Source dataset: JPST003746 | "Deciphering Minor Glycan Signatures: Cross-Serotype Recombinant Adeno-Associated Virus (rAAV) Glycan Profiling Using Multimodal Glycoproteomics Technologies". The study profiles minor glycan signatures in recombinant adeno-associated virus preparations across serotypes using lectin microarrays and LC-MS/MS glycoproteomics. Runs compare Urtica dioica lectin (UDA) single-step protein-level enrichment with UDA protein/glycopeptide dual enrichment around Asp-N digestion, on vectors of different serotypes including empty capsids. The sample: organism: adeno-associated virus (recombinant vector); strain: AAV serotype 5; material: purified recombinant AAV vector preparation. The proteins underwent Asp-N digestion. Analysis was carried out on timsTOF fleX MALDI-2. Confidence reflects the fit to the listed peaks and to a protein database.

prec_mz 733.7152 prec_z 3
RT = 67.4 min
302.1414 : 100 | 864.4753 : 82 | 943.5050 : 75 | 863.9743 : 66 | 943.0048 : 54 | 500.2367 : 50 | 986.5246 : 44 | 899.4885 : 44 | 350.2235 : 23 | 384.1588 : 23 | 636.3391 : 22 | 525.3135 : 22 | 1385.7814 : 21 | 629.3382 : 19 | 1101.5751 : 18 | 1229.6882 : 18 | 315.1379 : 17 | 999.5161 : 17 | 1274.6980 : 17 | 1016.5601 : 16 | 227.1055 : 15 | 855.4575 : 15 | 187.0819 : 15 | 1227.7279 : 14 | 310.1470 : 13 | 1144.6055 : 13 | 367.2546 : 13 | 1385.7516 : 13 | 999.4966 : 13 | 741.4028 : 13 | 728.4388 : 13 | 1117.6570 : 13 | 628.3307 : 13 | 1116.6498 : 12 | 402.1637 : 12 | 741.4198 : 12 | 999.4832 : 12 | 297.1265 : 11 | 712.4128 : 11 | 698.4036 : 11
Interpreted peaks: 864.4753 [y15++ isotope] | 943.5050 [y17++ isotope] | 863.9743 [y15++] | 943.0048 [y17++] | 500.2367 [y5] | 899.4885 [y16++] | 384.1588 [b4-H2O] | 1101.5751 [b10] | 855.4575 [y15-NH3++] | 999.4966 [y9] | 628.3307 [y6] | 402.1637 [b4] | 741.4198 [y7]
Putative IDs:
#1 DAQSAPLRVYVEELKPTPEG - 90%
Modified residues: none
Chemical formula: C97H155N25O33
Mass error: +0.8 ppm
Bonds covered: 8 of 19
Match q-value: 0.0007
Observed mass: 2198.124 Da